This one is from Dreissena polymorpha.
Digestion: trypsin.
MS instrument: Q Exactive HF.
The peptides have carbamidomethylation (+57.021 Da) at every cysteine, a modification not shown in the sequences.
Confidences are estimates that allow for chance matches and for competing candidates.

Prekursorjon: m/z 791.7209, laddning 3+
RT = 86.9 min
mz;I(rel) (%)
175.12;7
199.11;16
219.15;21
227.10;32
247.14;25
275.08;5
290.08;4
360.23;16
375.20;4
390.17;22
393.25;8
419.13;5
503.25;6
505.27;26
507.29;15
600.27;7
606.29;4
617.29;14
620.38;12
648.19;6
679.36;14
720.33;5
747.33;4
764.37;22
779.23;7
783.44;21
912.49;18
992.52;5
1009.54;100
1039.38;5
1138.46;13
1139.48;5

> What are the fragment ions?
y3+ +FVK (393.25), y4+ +N (507.29), y5+ +L (620.38), y6+ +Y (783.44), y7+ +E (912.49), y8+ +P (1009.54), y8++ (505.27), b2+ +VF (247.14), b3+ +I (360.23), b6+ +MDN (720.33), b9+ +CEE (1138.46), y8-NH3+ (992.52), a2+ (219.15), internal-PE-CO (199.11), internal-PE (227.10), internal-NC (275.08), internal-CE (290.08), internal-LNF (375.20), internal-PEY (390.17), internal-CEE (419.13), internal-IPEY (503.25), internal-PEYLN (617.29), internal-PEYLNF (764.37)

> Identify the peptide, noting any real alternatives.
VFIMDNCEELIPEYLNFVK
How sure: 0.99

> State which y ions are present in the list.
y3, y4, y5, y6, y7 and y8.

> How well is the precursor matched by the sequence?
Calculated m/z 791.7217 implies an error of -1.0 ppm.

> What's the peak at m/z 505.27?
It is y8++ at m/z 505.27: the last 8 residues (PEYLNFVK), charge 2+.